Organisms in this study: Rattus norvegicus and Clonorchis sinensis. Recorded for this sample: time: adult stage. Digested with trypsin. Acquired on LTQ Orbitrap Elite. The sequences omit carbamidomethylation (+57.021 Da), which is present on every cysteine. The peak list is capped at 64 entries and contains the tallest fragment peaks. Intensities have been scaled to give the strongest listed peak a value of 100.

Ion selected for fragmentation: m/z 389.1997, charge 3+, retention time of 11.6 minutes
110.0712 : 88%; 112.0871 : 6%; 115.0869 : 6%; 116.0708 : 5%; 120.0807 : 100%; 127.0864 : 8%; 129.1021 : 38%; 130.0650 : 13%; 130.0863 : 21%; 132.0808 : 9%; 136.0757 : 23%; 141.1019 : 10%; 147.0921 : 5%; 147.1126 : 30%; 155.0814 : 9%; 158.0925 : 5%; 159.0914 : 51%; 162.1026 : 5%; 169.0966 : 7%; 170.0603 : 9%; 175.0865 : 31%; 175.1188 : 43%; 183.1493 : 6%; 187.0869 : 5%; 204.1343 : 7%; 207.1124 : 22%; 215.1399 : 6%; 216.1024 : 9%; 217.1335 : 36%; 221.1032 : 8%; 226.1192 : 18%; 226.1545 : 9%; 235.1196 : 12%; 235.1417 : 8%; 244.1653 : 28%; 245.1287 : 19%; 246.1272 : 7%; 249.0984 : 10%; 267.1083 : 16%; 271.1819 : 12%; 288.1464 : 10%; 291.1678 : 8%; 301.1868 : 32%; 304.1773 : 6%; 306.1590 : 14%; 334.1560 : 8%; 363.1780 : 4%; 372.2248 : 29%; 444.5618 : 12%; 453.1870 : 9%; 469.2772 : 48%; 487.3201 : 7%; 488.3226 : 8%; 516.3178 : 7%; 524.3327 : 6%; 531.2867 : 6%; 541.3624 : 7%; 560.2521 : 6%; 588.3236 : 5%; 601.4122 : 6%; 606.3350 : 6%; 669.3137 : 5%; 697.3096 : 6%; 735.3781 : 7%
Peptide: PFWEHPAGPK (confidence 99%)
Mods: none; Theoretical neutral mass: 1164.5716 Da; Share of listed intensity explained: 68%; Backbone bonds with an ion: 8 of 9; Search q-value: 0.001; Neutral mass: 1164.577 Da; Residues whose order the peaks leave open: P1-F2
Matched peaks: 110.0712 [immonium H], 120.0807 [immonium F], 127.0864 [int. GP-CO], 129.1021 [y1-H2O], 130.0863 [y1-NH3], 141.1019 [int. PA-CO], 147.1126 [y1], 155.0814 [int. GP], 159.0914 [immonium W], 169.0966 [int. PA], 217.1335 [a2], 226.1192 [int. PAG], 226.1545 [y2-H2O], 235.1196 [int. HP], 235.1417 [y5^2], 244.1653 [y2], 245.1287 [b2], 249.0984 [int. EH-H2O], 267.1083 [int. EH], 301.1868 [y3], 306.1590 [int. FW-CO], 334.1560 [int. FW], 363.1780 [int. HPAG], 372.2248 [y4], 453.1870 [int. WEH], 469.2772 [y5], 560.2521 [b4], 606.3350 [y6], 669.3137 [a5], 697.3096 [b5], 735.3781 [y7]